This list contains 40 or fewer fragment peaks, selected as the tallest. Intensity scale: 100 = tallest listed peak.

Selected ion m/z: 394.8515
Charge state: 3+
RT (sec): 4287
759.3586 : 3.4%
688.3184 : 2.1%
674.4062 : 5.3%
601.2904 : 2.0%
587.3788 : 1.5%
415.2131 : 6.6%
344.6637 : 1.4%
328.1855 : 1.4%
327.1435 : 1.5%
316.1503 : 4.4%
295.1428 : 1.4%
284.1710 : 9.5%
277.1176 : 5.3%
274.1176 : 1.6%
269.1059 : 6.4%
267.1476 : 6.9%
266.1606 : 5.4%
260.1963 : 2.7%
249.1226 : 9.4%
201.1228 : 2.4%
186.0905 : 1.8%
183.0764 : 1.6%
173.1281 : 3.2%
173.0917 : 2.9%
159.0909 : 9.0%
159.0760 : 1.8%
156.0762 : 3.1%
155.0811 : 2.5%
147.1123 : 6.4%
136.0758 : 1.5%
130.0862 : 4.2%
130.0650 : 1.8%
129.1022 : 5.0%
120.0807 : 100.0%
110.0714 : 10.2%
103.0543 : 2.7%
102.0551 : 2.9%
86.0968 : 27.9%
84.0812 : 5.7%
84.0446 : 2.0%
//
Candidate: FFEASWMHK
Chance of being right: 0.99
Formula: C57H75N13O13S; Theoretical neutral mass: 1181.5328 Da; Mass error: -0.1 ppm; Share of listed intensity explained: 75%; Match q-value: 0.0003; Neutral mass: 1181.533 Da; Order not shown by the fragments: none
Labelled peaks: 84.0446 is immonium E-H2O, 84.0812 is immonium K-NH3, 102.0551 is immonium E, 110.0714 is immonium H, 120.0807 is immonium F, 129.1022 is y1-H2O, 130.0862 is y1-NH3, 147.1123 is y1, 159.0760 is internal AS, 159.0909 is immonium W, 249.1226 is internal FE-CO, 266.1606 is y2-H2O, 267.1476 is a2, 269.1059 is internal MH, 274.1176 is internal SW, 277.1176 is internal FE, 284.1710 is y2, 295.1428 is b2, 344.6637 is y5^2, 415.2131 is y3, 601.2904 is y4, 688.3184 is y5, 759.3586 is y6

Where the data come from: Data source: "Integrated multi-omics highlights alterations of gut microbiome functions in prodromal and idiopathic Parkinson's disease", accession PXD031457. The sample: organism: human gut metagenome; material: feces. The digest was prepared with trypsin. MS instrument: Q Exactive HF.